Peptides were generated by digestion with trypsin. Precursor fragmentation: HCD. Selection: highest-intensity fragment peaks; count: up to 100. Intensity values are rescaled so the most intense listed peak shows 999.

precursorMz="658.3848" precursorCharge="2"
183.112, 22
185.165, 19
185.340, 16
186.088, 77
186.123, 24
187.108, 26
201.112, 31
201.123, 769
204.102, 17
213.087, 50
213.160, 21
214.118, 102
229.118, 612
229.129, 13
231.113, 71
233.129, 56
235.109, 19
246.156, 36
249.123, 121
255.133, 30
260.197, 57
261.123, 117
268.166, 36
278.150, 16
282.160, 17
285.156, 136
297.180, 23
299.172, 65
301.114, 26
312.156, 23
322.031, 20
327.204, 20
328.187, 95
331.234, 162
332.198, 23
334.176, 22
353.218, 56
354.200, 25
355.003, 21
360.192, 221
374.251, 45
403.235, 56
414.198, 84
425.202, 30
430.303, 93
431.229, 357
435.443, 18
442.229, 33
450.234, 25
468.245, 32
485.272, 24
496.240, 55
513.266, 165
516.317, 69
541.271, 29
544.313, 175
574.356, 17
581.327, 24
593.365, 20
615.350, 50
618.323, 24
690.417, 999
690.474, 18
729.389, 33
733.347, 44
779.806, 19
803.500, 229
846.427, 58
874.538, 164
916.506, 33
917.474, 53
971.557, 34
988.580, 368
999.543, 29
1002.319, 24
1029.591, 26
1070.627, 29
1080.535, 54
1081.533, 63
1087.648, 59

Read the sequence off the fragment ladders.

Neutral precursor mass: 1314.755 Da, from m/z 658.3848 at charge 2+.

Beginning at water plus a proton (19.018), read the y ions from the C-terminus:
y2 260.197: +241.179 = a gap that fits K + L/I (order open)
y3 331.234: +71.037 = A
y4 430.303: +99.069 = V
y5 593.365: +163.062 = Y
y6 690.417: +97.052 = P
y7 803.500: +113.083 = L/I
y8 874.538: +71.038 = A
y9 988.580: +114.042 = N
y10 1087.648: +99.068 = V
From the final y ion to the whole peptide (MH+): 228.11 = a gap that fits D + L/I, or E + V (order open)

Starting from a proton (1.007), the b series reads from the N-terminus:
b2 229.118: +228.111 = a gap that fits D + L/I, or E + V, or M + P (order open)
b3 328.187: +99.069 = V
b4 442.229: +114.042 = N
b5 513.266: +71.037 = A

That gives {228.111}VNALPYVA{241.179}; these steps do not settle the rest. Leu and Ile weigh the same, so both are written L.

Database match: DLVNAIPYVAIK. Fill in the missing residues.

The gap of 228.111 is DL, calculated 228.111.
The gap of 241.179 is IK, calculated 241.179.
Total: 1314.755 Da calculated, 1314.755 Da from the precursor.

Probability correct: 99%
Marked peaks:
y6+: 690.417
a2+: 201.123
b2+: 229.118
y9+: 988.580
PYVA internal: 431.229
y7+: 803.500
PYV internal: 360.192
PYVAI internal: 544.313
b5+: 513.266
y8+: 874.538
y3+: 331.234
VNA internal: 285.156
PY internal: 261.123
VN internal: 214.118
b3+: 328.187
y4+: 430.303
NA internal: 186.088
NAI internal: 299.172
y10+: 1087.648
y2+: 260.197
PY-CO internal: 233.129
b5-NH3+: 496.240
y9-NH3+: 971.557
b4+: 442.229
b4-NH3+: 425.202
y10-NH3+: 1070.627
VN-CO internal: 186.123
a5+: 485.272
YVA internal: 334.176
LV internal: 213.160
y5+: 593.365
LVN internal: 327.204
LV-CO internal: 185.165